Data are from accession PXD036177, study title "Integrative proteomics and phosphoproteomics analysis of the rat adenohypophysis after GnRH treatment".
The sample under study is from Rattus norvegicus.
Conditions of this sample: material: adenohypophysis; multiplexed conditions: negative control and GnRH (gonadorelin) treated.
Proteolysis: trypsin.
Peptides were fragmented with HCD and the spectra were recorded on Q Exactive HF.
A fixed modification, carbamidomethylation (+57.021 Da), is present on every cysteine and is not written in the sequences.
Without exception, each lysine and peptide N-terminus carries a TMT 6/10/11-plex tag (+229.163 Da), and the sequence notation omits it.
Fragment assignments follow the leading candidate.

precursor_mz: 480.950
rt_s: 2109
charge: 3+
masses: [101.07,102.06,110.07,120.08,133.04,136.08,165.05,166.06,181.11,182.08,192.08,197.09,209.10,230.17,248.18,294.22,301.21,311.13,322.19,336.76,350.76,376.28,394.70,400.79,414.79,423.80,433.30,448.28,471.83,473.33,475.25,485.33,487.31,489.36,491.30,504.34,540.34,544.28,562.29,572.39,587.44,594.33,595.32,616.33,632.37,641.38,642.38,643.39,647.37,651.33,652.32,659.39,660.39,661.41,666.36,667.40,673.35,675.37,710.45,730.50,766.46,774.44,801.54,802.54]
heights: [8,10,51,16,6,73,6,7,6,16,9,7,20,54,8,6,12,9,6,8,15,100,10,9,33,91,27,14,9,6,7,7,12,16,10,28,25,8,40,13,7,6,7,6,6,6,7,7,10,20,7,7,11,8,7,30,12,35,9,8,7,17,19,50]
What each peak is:
376.28	y1
136.08	immonium Y
230.17	whole tag
562.29	b3
675.37	b4
667.40	y3
504.34	y2
774.44	b5
487.31	y2-NH3
647.37	a4
544.28	b3-H2O
101.07	immonium Q
766.46	y4
475.25	b2
Candidate: MNSIVYQK (prob. 0.99)
Modifications: only the fixed ones
Backbone bonds with an ion: 6 of 7
Organism: Rattus norvegicus
Neutral mass: 1439.828 Da